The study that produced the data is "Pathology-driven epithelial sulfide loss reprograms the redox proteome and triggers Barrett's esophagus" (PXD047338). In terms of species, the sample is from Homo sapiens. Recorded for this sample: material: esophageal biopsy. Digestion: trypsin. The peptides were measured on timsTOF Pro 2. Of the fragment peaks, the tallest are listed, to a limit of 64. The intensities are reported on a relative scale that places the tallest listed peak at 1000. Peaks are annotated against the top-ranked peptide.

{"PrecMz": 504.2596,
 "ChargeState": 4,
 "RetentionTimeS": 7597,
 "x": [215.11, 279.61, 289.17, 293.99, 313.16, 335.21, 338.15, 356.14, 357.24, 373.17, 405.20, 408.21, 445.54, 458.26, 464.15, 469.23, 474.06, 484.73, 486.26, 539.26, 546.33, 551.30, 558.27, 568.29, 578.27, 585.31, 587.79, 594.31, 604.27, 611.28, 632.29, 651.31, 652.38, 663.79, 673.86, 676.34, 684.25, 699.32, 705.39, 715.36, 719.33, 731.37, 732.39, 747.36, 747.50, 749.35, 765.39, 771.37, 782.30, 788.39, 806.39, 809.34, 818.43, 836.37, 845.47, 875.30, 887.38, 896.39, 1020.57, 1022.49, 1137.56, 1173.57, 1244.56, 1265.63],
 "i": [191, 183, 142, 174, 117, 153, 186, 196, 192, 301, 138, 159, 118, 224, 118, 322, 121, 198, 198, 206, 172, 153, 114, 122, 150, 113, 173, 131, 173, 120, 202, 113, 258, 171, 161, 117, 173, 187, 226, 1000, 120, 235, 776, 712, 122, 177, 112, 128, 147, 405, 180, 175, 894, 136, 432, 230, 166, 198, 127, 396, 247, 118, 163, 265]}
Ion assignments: y3 at 357.24 | y7 at 765.39 | y9 at 1022.49 | y12^2+ at 715.36 | b3 at 373.17 | b4 at 486.26 | b6 at 732.39 | b7 at 845.47 | b11^2+ at 673.86 | y7-H2O at 747.36 | y11-NH3 at 1265.63 | b3-NH3 at 356.14 | b4-NH3 at 469.23 | b5-NH3 at 568.29 | int FIFW at 594.31
What it could be: {"KEDLVFIFWAPESAPLK with an aluminium ion in place of three protons (+23.958 Da); the site is not settled": "90%"}